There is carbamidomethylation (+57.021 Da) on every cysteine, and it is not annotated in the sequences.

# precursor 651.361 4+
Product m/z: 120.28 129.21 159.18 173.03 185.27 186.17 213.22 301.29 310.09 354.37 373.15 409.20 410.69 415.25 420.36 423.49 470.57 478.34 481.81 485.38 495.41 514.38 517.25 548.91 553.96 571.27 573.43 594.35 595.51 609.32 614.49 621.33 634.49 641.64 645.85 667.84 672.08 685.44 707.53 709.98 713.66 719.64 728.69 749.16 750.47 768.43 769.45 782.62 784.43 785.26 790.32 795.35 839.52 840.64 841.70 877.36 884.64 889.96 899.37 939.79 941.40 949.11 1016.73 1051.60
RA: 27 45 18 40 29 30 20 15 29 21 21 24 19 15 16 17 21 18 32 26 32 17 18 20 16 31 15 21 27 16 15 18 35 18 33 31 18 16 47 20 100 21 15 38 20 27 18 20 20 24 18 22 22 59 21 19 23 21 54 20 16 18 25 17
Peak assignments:
mz,ion
129.21,y1-H2O+
186.17,b2+
354.37,b7++
420.36,y8++
478.34,b5-NH3+
495.41,b5+
553.96,b12++
594.35,b6+
634.49,y12++
707.53,b7+
713.66,y14++
749.16,y15++
750.47,y7-H2O+
768.43,y7+
784.43,y16++
839.52,y8+
899.37,y19++
1051.60,y10+
Best hit: GKPIVVLVN(deam)GGAASASEIVAGALQDHK 95%
Chemical formula: C114H192N32O37
Source protein: Peptidase S41 (BK022_26465, A0A1S1NZK6)
Protein positions: 288-314
Stretches of unproven order: G1-K2, P3-V5, N9-G11, S14-A15, S16-E17, I18-V19, G21-K27

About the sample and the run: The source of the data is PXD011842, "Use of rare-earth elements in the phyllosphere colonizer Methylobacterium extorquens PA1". Organism: Methylorubrum extorquens PA1. Recorded for this sample: strain: PA1; material: bacterial cells. Proteins were digested with trypsin. Setup: Orbitrap Fusion, HCD. MS2 resolution: low (0.5 m/z tolerance).